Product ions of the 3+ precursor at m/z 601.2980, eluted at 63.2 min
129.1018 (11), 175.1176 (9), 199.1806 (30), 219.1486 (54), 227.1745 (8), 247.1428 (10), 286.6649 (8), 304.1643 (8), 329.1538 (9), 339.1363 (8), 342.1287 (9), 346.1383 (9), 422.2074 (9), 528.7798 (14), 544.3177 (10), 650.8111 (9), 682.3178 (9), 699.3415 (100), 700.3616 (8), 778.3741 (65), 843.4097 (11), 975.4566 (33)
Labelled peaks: 175.12 is y1 +R; 286.66 is y5++; 528.78 is y11++; 650.81 is y13++ +ED; 699.34 is y14++ +P; 778.37 is y16++ +GT; 247.14 is b2 +FV; 304.16 is b3 +G; 219.15 is a2; 342.13 is int(PED)
First choice: FVGTPEDAAAAAEGRPSR
Probability correct: 0.90
Modifications: none; Elemental formula: C76H120N24O27; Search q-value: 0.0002; From protein: NAD(P)-binding domain-containing protein (CHLRE_13g578650v5, A0A2K3D072); Location: 283-300; Taxon: Chlamydomonas reinhardtii; Order not fixed by the main ion series: F1-V2, E6-D7, A8-E13, G14-S17

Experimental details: Sample origin: Chlamydomonas reinhardtii. Conditions of this sample: material: soluble secretome of mating gametes; extract: SDS-PAGE gel slice, tryptic digest. The proteins underwent trypsin digestion. Instrument | Orbitrap Fusion.